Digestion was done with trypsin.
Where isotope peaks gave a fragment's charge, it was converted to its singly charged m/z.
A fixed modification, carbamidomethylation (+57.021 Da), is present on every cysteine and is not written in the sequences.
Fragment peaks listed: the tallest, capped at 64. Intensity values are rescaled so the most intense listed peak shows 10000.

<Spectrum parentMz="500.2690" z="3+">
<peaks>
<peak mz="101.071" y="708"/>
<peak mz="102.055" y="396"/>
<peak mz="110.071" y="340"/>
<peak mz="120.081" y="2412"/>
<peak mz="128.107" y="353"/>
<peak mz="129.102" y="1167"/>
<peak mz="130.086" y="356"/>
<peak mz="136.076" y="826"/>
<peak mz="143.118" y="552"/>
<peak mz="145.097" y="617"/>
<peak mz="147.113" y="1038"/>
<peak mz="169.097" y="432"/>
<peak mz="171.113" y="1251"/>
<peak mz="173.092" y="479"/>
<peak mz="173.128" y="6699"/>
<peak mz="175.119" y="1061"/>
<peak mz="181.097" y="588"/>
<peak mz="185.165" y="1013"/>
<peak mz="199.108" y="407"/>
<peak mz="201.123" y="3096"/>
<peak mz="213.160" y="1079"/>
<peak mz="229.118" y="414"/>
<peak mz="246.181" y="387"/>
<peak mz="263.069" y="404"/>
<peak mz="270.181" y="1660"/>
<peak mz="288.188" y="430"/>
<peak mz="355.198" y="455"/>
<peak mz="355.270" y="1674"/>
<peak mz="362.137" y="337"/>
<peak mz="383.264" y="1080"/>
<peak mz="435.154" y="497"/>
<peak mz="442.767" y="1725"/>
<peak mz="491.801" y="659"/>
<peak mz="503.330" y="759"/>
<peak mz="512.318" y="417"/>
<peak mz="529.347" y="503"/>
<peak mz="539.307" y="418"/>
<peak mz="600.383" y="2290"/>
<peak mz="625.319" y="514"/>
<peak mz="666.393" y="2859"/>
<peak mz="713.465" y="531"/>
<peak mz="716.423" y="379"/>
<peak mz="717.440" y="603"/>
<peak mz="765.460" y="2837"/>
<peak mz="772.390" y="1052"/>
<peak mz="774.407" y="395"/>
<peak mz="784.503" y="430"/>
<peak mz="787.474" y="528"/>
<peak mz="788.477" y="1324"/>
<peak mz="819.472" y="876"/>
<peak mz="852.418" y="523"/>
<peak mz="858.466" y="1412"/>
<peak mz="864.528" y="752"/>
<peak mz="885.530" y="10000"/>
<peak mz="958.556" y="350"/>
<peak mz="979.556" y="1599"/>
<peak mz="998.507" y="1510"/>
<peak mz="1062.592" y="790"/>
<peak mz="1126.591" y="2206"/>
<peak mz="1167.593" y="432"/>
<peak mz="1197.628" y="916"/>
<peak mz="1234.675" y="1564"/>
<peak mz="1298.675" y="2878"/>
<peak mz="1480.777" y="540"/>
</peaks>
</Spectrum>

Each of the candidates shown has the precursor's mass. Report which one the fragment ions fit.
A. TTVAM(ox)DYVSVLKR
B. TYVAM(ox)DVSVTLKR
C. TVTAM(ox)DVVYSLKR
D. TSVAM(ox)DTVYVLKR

Answer: C
The counts of b and y ions that match are 5 for A, 2 for B, 10 for C and 1 for D.

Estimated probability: 99%
What each peak is: 173.13 [a(2)], 201.12 [b(2)], 1298.68 [y(11)], 666.39 [y(5)], 765.46 [y(6)], 1126.59 [y(9)], 979.56 [y(8)], 1234.68 [y(11)-CH4SO], 175.12 [y(1)], 1197.63 [y(10)], 136.08 [immonium Y], 1062.59 [y(9)-CH4SO], 503.33 [y(4)], 864.53 [y(7)], 435.15 [int(TAM(ox)D)], 355.20 [b(4)-H2O], 362.14 [int(M(ox)DV)]